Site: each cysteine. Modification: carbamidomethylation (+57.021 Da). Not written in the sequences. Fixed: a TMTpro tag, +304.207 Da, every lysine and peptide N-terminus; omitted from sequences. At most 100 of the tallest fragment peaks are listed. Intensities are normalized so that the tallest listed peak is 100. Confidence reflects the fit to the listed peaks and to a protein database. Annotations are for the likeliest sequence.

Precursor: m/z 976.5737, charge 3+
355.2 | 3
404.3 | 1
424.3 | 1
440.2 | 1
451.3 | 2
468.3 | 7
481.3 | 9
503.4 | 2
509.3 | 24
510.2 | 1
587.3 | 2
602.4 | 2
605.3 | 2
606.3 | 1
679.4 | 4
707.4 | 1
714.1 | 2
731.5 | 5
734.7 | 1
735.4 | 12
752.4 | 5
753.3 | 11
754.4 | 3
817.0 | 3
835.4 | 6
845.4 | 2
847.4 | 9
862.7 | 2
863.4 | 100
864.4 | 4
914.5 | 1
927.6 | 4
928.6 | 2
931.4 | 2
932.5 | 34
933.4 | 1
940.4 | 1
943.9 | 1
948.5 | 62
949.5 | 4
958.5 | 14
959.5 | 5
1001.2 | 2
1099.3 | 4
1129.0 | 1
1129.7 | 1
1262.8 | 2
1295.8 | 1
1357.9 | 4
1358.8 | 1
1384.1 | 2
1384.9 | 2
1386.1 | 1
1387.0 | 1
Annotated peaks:
- y6+, 1357.9
- y6++, 679.4
- y8++, 817.0
- y12++, 1001.2
- y14++, 1099.3
- b4+, 731.5
- b6+, 927.6
- b6+ isotope, 928.6
- y6+ isotope, 1358.8
Leading candidate: VVVEPVGPVDFQPETFKK
Confidence in the match: 0.90
Matched intensity: 8%
Bond coverage: 4 of 17
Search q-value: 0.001
From protein: Large ribosomal subunit protein mL37 (Mrpl37, Q6AXT0)
Position in protein: 396-413
Protein's organism: Rattus norvegicus
Neutral mass: 2926.699 Da
Order not shown by the fragments: V1-E4, P5-V6, G7-D10, F11-Q12, P13-K18

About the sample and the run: Species of origin: Rattus norvegicus. Tissue lysed, trypsin digested, TMTpro 16-plex labelled and pooled; high pH reversed-phase fractionation (20 fractions) or TiO2/FeNTA phosphopeptide enrichment; nano-LC Orbitrap Fusion Lumos, SPS-MS3. Conditions of this sample: strain: Sprague Dawley; material: supraoptic nucleus (neuronal cell bodies); group: treatments mixed within TMT plex: control and 48 h water deprivation; fraction: 13. The proteins underwent trypsin digestion. The measurements used Orbitrap Fusion Lumos as the mass spectrometer and CID for fragmentation. Fragments were measured at unit resolution, so match them within 0.5 m/z.